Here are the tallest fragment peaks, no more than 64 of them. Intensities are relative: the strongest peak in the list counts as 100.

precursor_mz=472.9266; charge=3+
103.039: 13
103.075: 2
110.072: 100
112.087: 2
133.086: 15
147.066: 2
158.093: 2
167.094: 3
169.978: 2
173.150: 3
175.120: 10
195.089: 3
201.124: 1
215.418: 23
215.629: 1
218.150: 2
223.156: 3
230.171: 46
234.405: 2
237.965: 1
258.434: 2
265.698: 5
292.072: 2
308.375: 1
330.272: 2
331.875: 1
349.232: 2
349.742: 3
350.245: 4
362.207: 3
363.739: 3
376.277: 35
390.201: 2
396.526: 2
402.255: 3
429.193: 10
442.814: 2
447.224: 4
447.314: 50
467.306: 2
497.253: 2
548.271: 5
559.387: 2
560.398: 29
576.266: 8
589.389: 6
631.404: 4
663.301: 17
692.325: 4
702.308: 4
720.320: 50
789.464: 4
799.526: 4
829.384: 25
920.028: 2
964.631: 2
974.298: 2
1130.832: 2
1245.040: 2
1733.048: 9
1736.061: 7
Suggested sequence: (tmt)-C(cam)GESGHLAK(tmt), probability 0.99
Modified residues: a TMT 6/10/11-plex tag on the N-terminus, carbamidomethylation on C1 and a TMT 6/10/11-plex tag on K9; Matched intensity: 67%; Bond coverage: 8 of 8; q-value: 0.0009; From protein: CCHC-type zinc finger nucleic acid binding protein (CNBP, P62633); Protein positions: 57-65; Neutral mass: 1415.758 Da; Order taken from the database: none
Peak identities: [(110.072, "immonium H"), (167.094, "int. GH-CO"), (195.089, "int. GH"), (230.171, "whole tag"), (349.232, "y4++"), (362.207, "a1"), (376.277, "y1"), (390.201, "b1"), (429.193, "b6++"), (447.224, "b2"), (447.314, "y2"), (548.271, "a3"), (560.398, "y3"), (576.266, "b3"), (663.301, "b4"), (692.325, "a5"), (702.308, "b5-H2O"), (720.320, "b5")]

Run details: The sample analysed here came from Homo sapiens. Digestion was done with trypsin. Mass spectrometer used: Q Exactive HF-X. Fragments with a clear isotope pattern were recalculated as singly charged ions.